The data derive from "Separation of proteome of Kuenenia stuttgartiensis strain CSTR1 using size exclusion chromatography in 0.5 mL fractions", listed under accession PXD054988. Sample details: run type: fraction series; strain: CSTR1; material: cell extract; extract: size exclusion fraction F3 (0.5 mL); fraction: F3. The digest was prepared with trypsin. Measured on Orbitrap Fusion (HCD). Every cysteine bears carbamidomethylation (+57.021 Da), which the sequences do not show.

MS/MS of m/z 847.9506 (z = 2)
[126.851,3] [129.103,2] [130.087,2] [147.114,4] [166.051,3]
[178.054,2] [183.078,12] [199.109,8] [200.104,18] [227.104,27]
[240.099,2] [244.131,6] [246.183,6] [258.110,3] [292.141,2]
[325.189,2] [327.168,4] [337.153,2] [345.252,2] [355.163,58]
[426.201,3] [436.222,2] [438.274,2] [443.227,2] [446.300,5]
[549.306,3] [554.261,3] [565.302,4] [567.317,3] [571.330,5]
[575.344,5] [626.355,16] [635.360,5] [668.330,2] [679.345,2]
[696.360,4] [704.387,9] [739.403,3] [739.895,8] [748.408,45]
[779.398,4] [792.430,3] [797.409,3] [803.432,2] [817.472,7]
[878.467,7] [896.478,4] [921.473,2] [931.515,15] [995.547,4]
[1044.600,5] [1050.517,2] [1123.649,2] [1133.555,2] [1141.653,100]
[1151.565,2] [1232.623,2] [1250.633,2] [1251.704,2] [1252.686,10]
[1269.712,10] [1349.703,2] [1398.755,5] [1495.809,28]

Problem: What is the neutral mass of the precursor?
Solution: It is 1693.887 Da, since (m/z − 1.00728) × 2 gives that value.

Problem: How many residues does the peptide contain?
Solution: A total of 15 residues.

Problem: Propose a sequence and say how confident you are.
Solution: AQPEQPINLEETVVK - 99%

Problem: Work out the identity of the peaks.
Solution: y10 = 1141.65 | int(QPE) = 355.16 | y13(2+) = 748.41 | y13 = 1495.81 | int(PE) = 227.10 | b2 = 200.10 | y11-18(2+) = 626.36 | y8 = 931.52 | b2-17 = 183.08 | y11 = 1269.71 | y11-17 = 1252.69 | y6 = 704.39 | int(PE-28) = 199.11 | y13-17(2+) = 739.90 | y7 = 817.47 | y2 = 246.18 | y10(2+) = 571.33 | y5 = 575.34 | y9 = 1044.60 | y12 = 1398.76 | y11(2+) = 635.36 | y4 = 446.30 | y1 = 147.11 | int(PEQPI) = 565.30 | int(PINLEE) = 696.36 | int(PINLE) = 567.32 | b5 = 554.26 | int(EQ) = 258.11 | y13-18(2+) = 739.40 | b4 = 426.20 | int(PEQPIN) = 679.35 | y11-18 = 1251.70 | int(PIN) = 325.19 | y14-18(2+) = 803.43 | int(QPE-18) = 337.15 | int(EQ-18) = 240.10 | y10-18 = 1123.65 | y1-17 = 130.09 | int(PINL) = 438.27 | y1-18 = 129.10 | y3 = 345.25

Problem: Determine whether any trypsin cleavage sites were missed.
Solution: It has none.

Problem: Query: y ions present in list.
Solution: y1, y2, y3, y4, y5, y6, y7, y8, y9, y10, y11, y12 and y13.